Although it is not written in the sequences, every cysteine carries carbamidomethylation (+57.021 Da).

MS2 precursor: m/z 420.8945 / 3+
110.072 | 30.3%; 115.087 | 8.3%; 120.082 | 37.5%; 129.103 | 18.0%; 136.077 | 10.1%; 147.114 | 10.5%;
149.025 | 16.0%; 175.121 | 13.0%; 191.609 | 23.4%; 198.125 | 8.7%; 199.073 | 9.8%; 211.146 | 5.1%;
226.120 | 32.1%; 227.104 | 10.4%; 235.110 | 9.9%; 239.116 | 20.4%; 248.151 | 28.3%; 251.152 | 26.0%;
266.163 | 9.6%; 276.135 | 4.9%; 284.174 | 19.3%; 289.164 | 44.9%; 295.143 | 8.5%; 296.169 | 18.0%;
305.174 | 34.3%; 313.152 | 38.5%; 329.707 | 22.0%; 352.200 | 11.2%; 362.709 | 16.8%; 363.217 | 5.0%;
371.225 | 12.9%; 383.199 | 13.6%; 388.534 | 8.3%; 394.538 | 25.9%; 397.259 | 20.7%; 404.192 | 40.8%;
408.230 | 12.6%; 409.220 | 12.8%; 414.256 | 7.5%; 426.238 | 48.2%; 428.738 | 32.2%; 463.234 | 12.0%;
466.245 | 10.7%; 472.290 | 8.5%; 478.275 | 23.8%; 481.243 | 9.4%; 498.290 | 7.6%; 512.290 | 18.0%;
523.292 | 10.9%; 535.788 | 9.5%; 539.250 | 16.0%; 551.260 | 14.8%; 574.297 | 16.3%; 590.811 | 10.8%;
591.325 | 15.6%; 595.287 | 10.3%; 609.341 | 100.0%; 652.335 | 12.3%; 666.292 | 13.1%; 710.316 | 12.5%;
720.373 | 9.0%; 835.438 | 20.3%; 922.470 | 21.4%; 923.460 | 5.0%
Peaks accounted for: 147.114 is y1 +K | 284.174 is y2 +H | 397.259 is y3 +L | 512.290 is y4 +D | 609.341 is y5 +P | 305.174 is y5(2+) | 835.438 is y7 +PE | 922.470 is y8 +S | 574.297 is y10(2+) +PQ | 383.199 is y10(3+) | 211.146 is b2 +IP | 426.238 is b4 +QS | 523.292 is b5 +P | 652.335 is b6 +E | 129.103 is y1-H2O | 266.163 is y2-H2O | 591.325 is y5-H2O | 296.169 is y5-H2O(2+) | 720.373 is y6-H2O | 409.220 is y7-H2O(2+) | 408.230 is b4-H2O | 295.143 is int PQS-H2O | 313.152 is int PQS | 463.234 is int PDLH | 539.250 is int PQSPE | 110.072 is immonium H
Top candidate: IPQSPEPDLHK
Est. probability: 99%
Formula: C56H89N15O18
Theoretical neutral mass: 1259.6510 Da
Precursor mass error: +8.4 ppm
Intensity explained: 47%
Bonds covered: 10 of 10
Organism: Homo sapiens
Stretches of unproven order: none

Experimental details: The material is from Homo sapiens. Fragmentation was done with HCD.